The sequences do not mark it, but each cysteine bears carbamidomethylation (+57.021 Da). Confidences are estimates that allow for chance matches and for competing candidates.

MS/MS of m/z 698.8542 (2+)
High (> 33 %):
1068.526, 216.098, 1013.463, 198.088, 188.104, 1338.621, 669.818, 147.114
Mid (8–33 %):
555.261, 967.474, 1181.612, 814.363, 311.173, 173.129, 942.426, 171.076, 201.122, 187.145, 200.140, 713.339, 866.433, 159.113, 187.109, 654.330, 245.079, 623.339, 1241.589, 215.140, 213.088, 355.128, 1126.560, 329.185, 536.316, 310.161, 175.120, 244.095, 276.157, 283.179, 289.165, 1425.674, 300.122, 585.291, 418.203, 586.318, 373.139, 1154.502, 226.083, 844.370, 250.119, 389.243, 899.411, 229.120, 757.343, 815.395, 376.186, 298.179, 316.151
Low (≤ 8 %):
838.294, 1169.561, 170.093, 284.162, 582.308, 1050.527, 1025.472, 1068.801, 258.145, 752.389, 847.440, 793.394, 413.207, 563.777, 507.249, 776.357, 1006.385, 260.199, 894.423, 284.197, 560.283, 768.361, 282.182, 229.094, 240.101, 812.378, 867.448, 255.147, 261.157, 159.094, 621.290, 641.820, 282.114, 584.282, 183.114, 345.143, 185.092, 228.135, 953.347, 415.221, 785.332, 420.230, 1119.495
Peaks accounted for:
y1 +K 147.114
y2 +E 276.157
y3 +I 389.243
y4 +F 536.316
y5 +S 623.339
y6 +E 752.389
y7 +N 866.433
y8 +T 967.474
y9 +T 1068.526
y10 +I 1181.612
b2 +NT 216.098
b3 +I 329.185
y2-H2O 258.145
y9-H2O 1050.527
y10-H2O^2+ 582.308
b2-H2O 198.088
b3-H2O 311.173
b4-NH3 413.207
b7-NH3 757.343
b8-NH3 844.370
a2 188.104
int TNE 345.143
Shortlist:
1. NTITTNESFIEK, 99%
Theoretical neutral mass: 1395.6882 Da
Share of listed intensity explained: 36%
Cleavages seen: 10 of 11
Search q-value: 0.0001
Neutral mass: 1395.694 Da
Stretches of unproven order: N1-T2
Probable co-eluting peptide: VSIDEQSPDIAQCVHENR [z=3] - y1 175.120, b2 187.109, y2 289.165, b4 415.221, y6 814.363, y7 942.426, y8 1013.463, y11 1338.621

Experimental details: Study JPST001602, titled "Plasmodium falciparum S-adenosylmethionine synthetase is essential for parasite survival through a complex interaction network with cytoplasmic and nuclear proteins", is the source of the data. Cleavage enzyme: trypsin. Ion dissociation was performed by HCD.